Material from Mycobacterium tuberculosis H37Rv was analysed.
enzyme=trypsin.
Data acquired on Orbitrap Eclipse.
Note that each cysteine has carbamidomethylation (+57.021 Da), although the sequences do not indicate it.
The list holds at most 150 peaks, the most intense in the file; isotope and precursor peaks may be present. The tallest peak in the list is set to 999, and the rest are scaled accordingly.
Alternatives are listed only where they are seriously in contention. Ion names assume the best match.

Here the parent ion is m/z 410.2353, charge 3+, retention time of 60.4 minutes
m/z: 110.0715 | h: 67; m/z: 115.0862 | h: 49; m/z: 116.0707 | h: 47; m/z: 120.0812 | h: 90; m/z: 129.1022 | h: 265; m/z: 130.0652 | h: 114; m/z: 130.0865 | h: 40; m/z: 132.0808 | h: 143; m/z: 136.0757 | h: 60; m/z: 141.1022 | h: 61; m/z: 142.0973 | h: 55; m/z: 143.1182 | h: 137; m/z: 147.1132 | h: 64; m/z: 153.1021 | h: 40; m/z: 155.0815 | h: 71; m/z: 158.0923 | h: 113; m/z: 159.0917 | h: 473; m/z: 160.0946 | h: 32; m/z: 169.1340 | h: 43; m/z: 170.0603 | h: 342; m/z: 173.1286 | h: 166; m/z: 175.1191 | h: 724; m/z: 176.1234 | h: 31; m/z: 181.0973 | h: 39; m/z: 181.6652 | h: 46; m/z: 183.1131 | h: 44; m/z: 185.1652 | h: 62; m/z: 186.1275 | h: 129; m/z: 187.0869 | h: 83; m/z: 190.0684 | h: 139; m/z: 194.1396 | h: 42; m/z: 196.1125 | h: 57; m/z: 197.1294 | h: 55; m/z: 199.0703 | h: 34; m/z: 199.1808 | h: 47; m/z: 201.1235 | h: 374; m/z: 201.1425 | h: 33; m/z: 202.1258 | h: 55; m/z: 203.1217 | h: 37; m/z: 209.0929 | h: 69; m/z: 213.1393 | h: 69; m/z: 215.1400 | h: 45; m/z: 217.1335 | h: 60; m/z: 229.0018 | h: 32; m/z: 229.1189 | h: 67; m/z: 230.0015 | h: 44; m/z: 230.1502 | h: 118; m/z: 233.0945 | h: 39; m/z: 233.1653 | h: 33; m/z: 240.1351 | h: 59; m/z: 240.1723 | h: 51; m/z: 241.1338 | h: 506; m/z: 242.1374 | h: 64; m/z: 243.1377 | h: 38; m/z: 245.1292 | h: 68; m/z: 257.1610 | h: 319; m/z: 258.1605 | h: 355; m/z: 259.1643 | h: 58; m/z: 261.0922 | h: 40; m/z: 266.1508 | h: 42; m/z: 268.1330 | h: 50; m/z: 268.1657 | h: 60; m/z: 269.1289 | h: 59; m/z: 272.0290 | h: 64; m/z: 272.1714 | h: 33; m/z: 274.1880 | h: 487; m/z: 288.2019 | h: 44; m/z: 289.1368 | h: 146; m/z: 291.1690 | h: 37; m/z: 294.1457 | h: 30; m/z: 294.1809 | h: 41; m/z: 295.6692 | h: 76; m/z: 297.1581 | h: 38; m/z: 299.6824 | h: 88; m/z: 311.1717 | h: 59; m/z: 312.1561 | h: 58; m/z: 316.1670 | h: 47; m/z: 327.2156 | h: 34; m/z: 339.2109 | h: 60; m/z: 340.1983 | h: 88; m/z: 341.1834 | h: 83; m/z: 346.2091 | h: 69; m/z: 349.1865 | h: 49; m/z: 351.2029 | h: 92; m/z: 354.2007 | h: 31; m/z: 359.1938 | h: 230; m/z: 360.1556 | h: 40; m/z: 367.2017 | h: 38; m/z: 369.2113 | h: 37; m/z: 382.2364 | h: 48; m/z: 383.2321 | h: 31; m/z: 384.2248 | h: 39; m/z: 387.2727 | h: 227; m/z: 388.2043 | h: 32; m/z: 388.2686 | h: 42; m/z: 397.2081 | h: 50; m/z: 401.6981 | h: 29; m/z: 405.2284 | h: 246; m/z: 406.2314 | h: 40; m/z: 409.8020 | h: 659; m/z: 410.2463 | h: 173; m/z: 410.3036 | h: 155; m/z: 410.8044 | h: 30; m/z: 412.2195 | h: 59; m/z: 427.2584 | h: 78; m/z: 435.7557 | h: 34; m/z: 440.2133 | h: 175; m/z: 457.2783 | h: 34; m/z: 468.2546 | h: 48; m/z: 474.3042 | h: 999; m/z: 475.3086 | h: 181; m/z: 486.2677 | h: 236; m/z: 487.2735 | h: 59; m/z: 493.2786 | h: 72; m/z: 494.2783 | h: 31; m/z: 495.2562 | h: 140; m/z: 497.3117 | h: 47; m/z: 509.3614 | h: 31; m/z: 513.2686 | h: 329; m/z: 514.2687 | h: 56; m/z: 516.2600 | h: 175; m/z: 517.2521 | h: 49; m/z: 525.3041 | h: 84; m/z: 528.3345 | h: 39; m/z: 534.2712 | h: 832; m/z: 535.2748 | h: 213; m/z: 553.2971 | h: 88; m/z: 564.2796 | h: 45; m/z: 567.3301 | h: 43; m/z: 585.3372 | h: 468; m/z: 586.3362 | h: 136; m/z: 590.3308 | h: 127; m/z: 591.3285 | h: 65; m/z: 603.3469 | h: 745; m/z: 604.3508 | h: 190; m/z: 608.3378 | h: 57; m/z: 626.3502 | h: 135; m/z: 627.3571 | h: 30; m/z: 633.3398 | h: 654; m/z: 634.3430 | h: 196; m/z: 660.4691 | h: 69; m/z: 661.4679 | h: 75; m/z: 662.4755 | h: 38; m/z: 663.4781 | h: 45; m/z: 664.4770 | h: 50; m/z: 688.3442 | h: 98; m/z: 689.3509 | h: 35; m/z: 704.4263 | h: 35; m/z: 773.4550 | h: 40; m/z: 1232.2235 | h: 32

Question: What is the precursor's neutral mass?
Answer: It is 1227.684 Da, since (m/z − 1.00728) × 3 gives that value.

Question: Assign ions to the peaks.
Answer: 474.3042 = y4 | 603.3469 = y5 | 175.1191 = y1 | 274.1880 = y2 | 585.3372 = y5-H2O | 513.2686 = b5 | 257.1610 = y2-NH3 | 359.1938 = b3 | 387.2727 = y3 | 604.3508 = y5 M+1 | 475.3086 = y4 M+1 | 495.2562 = b5-H2O | 586.3362 = y5-H2O M+1 | 626.3502 = b6 | 230.1502 = b2 | 158.0923 = y1-NH3 | 341.1834 = b3-H2O | 268.1657 = internal PGI | 412.2195 = internal KEPG | 608.3378 = b6-H2O | 514.2687 = b5 M+1 | 397.2081 = internal EPGI | 194.1396 = y3++ | 773.4550 = y7 | 435.7557 = y8++ | 457.2783 = y4-NH3 | 176.1234 = y1 M+1 | 627.3571 = b6 M+1

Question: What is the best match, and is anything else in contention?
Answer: TKEPGIESIVR (confidence 99%)

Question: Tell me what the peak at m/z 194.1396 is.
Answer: mz=194.1396; ion=y3++; description=the last 3 residues (IVR), charge 2+

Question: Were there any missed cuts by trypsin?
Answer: Missed sites: 1, after K2.